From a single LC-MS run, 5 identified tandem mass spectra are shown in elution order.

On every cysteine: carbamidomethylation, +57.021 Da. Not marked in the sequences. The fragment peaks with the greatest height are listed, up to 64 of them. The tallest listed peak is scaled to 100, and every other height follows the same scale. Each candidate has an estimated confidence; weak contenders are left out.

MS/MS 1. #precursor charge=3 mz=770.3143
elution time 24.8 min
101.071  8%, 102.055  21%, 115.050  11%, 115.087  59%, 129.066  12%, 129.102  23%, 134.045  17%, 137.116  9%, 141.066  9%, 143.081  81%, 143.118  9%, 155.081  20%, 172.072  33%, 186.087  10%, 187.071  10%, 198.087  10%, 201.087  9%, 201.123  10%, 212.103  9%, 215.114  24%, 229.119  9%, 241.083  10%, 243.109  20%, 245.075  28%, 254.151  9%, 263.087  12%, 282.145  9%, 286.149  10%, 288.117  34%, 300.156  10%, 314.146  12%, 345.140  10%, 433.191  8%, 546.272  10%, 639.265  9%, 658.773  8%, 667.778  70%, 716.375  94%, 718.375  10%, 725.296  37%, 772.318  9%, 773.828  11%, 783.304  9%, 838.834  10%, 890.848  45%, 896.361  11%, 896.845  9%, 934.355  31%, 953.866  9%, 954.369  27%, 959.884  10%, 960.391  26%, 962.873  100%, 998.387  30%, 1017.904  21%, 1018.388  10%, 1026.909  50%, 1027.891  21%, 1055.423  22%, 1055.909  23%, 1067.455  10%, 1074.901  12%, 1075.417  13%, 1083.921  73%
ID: AAGGGAGSSEDDAQSRRDEQDDD
Estimated probability: 90%
Intensity explained: 63%
From protein: Golgi phosphoprotein 3 (GOLPH3, Q9H4A6)
What each peak is: y1 134.045, y11^2 667.778, y12^2 725.296, y15^2 890.848, y16^2 934.355, y17^2 962.873, y18^2 998.387, y19^2 1026.909, y20^2 1055.423, y21^2 1083.921, b2 143.081, b5 314.146, y11-H2O^2 658.773, y17-H2O^2 953.866, y17-NH3^2 954.369, y19-H2O^2 1017.904, y19-NH3^2 1018.388, y21-NH3^2 1075.417, a2 115.087, a5 286.149, internal GG 115.050, internal AG 129.066, internal GGG 172.072, internal AGG 186.087, internal DA 187.071, internal AGGG 243.109, internal ED 245.075, immonium Q 101.071, immonium E 102.055

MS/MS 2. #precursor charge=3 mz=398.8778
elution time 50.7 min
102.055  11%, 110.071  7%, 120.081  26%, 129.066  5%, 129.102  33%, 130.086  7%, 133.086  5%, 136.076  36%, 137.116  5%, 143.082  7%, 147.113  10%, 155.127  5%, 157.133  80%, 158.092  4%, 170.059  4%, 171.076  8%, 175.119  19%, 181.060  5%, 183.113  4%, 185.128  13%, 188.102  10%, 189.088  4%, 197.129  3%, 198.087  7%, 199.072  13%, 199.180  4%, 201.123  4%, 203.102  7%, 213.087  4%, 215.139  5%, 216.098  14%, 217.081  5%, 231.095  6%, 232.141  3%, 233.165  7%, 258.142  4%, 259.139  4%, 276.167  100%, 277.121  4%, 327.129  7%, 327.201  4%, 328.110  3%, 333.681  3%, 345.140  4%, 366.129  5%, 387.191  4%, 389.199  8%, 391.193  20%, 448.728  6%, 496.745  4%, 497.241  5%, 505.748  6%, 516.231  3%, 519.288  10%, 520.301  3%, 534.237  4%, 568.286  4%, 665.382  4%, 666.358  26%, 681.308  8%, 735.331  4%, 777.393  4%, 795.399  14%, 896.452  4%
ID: AINTEFKN[+0.9840]TR
Estimated probability: 99%
Intensity explained: 67%
From protein: Vimentin (VIM, P08670)
What each peak is: y1 175.119, y2 276.167, y3 391.193, y4 519.288, y5 666.358, y5^2 333.681, y6 795.399, y7 896.452, y7^2 448.728, y8^2 505.748, b2 185.128, y1-NH3 158.092, y2-NH3 259.139, y6-H2O 777.393, y6-H2O^2 389.199, y8-H2O^2 496.745, y8-NH3^2 497.241, a2 157.133, internal NT-CO 188.102, internal N[+0.9840]T-CO 189.088, internal NT-H2O 198.087, internal N[+0.9840]T-H2O 199.072, internal TE-CO 203.102, internal TE-H2O 213.087, internal NT 216.098, internal N[+0.9840]T 217.081, internal TE 231.095, internal NTE-H2O 327.129, internal NTE 345.140, immonium E 102.055, immonium F 120.081

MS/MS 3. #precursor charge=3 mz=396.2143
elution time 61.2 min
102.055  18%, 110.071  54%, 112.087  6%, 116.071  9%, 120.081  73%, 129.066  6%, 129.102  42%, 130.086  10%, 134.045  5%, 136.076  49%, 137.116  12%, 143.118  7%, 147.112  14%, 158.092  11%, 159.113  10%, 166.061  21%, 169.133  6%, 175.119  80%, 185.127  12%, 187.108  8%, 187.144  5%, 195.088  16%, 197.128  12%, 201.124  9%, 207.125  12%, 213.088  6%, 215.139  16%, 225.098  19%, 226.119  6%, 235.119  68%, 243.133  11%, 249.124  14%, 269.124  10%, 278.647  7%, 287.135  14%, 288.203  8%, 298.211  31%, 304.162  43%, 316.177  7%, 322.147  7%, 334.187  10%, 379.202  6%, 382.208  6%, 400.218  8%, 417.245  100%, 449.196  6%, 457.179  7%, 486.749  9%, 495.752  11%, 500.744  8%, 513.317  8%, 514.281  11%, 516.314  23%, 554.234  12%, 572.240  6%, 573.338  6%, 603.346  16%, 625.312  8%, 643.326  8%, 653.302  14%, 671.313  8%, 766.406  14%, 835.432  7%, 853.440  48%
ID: VPHSYSVLER
Estimated probability: 99%
Intensity explained: 63%
From protein: Programmed cell death protein 4 (PDCD4, Q53EL6)
What each peak is: y1 175.119, y2 304.162, y3 417.245, y4 516.314, y5 603.346, y6 766.406, y7 853.440, y8^2 495.752, b2 197.128, b3 334.187, b6 671.313, y1-NH3 158.092, y2-NH3 287.135, y3-NH3 400.218, y7-H2O 835.432, y8-H2O^2 486.749, b3-H2O 316.177, b6-H2O 653.302, a2 169.133, internal SV-CO 159.113, internal SV 187.108, internal PH-CO 207.125, internal LE-CO 215.139, internal HS 225.098, internal PH 235.119, internal LE 243.133, immonium E 102.055, immonium H 110.071, immonium R-NH3 112.087, immonium Y 136.076

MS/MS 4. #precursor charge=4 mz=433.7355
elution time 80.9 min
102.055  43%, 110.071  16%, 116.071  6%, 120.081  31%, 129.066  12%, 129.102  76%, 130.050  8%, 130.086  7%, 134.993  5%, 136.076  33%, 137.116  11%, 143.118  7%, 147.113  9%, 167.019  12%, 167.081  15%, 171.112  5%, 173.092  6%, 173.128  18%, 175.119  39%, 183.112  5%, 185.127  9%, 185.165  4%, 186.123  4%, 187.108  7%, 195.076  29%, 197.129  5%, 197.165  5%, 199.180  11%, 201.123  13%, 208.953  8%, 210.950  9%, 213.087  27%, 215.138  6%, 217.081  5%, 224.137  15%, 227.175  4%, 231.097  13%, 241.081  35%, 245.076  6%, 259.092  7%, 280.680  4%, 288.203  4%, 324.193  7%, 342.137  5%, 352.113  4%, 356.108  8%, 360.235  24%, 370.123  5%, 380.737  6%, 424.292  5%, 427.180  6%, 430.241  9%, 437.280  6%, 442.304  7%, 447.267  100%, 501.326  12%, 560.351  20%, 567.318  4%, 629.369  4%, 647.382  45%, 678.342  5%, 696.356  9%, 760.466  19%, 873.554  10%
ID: EEEEDVKLLSISGKR
Estimated probability: 99%
Intensity explained: 54%
From protein: Nucleophosmin (NPM1, P06748)
What each peak is: y1 175.119, y3 360.235, y4 447.267, y4^2 224.137, y5 560.351, y5^2 280.680, y6 647.382, y6^2 324.193, y7 760.466, y7^2 380.737, y8 873.554, y8^2 437.280, y9^2 501.326, b2 259.092, y4-NH3 430.241, y6-H2O 629.369, b2-H2O 241.081, b3-H2O 370.123, a1 102.055, a2 231.097, internal LS-CO 173.128, internal LS-H2O 183.112, internal GK 186.123, internal LL-CO 199.180, internal LS 201.123, internal ED-CO 217.081, internal LL 227.175, internal ED 245.076, internal KLLS 442.304

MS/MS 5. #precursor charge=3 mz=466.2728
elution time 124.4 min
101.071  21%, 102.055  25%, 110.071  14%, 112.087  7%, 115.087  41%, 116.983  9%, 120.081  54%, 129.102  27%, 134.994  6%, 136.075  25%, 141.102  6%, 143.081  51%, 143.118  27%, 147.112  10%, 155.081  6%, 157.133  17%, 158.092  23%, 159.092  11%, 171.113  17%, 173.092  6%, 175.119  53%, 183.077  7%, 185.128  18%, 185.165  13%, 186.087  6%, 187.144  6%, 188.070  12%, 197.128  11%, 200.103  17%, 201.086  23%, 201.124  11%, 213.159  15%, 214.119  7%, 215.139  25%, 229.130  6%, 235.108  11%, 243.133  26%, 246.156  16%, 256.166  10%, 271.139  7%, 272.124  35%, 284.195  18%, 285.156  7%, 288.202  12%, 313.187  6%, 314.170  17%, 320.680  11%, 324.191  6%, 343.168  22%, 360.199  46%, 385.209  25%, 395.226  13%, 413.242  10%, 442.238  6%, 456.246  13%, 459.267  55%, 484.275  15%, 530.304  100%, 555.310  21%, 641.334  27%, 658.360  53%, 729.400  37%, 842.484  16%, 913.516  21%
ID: AAELVALAQAVNAR
Estimated probability: 99%
Intensity explained: 79%
From protein: Ubiquitin-like modifier-activating enzyme 1 (UBA1, P22314)
What each peak is: y1 175.119, y2 246.156, y3 360.199, y4 459.267, y5 530.304, y6 658.360, y7 729.400, y8 842.484, y9 913.516, b2 143.081, b3 272.124, b4 385.209, b5 484.275, b6 555.310, y1-NH3 158.092, y2-NH3 229.130, y3-NH3 343.168, y4-NH3 442.238, y6-NH3 641.334, a2 115.087, internal VA-CO 143.118, internal AL-CO 157.133, internal VA 171.113, internal AE-CO 173.092, internal AE-H2O 183.077, internal AL 185.128, internal LV-CO 185.165, internal NA 186.087, internal AQ 200.103, internal AE 201.086, internal LV 213.159, internal VN 214.119, internal EL-CO 215.139, internal EL 243.133, internal ALA 256.166, internal AQA 271.139, internal LVA 284.195, internal AVN 285.156, internal LAQ 313.187, internal AEL 314.170, internal AELV 413.242, immonium Q 101.071, immonium E 102.055, immonium R-NH3 112.087

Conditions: The origin of the sample is Homo sapiens. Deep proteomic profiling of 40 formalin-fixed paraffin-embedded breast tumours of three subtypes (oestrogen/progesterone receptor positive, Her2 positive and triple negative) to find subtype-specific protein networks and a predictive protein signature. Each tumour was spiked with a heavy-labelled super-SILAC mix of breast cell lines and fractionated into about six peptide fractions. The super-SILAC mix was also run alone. Recorded for this sample: material: breast tumour tissue (FFPE) spiked with super-SILAC mix. Tandem mass spectra were obtained by HCD.